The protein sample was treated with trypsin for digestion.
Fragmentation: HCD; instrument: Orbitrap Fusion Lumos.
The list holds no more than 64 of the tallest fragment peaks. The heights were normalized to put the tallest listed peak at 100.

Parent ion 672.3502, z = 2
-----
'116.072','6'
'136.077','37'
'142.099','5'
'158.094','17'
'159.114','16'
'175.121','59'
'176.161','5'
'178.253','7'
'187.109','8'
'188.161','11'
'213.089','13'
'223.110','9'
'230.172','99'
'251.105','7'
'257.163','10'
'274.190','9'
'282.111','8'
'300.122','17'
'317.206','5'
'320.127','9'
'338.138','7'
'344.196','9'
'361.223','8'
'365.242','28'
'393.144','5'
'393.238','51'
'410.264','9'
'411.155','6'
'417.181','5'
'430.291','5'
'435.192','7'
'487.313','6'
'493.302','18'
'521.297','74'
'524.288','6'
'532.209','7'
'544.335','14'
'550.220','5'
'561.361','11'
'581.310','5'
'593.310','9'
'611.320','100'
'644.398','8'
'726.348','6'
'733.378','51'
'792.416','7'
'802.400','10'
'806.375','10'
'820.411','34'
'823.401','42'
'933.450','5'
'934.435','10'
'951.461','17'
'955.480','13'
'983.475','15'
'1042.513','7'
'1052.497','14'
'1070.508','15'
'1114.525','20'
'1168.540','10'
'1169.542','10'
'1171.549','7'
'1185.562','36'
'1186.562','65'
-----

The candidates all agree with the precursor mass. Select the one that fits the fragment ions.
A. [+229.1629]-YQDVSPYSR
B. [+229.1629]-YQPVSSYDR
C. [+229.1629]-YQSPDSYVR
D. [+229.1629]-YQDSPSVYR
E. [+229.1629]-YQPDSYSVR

[+229.1629]-YQPDSYSVR, option E. Matched b and y ions stand at 5 for A, 6 for B, 9 for C, 7 for D and 14 for E.

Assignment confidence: high, 99%
Fragment matches:
- 136.077: immonium Y
- 158.094: y1-17
- 159.114: SV-28 internal
- 175.121: y1
- 187.109: SV internal
- 213.089: PD internal
- 223.110: SY-28 internal
- 230.172: whole tag
- 251.105: SY internal
- 257.163: y2-17
- 274.190: y2
- 282.111: PDS-18 internal
- 300.122: PDS internal
- 320.127: SYS-18 internal
- 338.138: SYS internal
- 344.196: y3-17
- 361.223: y3
- 365.242: a1
- 393.238: b1
- 493.302: a2
- 521.297: b2
- 524.288: y4
- 550.220: PDSYS internal
- 593.310: y5-18
- 611.320: y5
- 726.348: y6
- 733.378: b4
- 792.416: a5
- 802.400: b5-18
- 806.375: y7-17
- 820.411: b5
- 823.401: y7
- 933.450: y8-18
- 934.435: y8-17
- 951.461: y8
- 955.480: a6
- 983.475: b6
- 1042.513: a7
- 1052.497: b7-18
- 1070.508: b7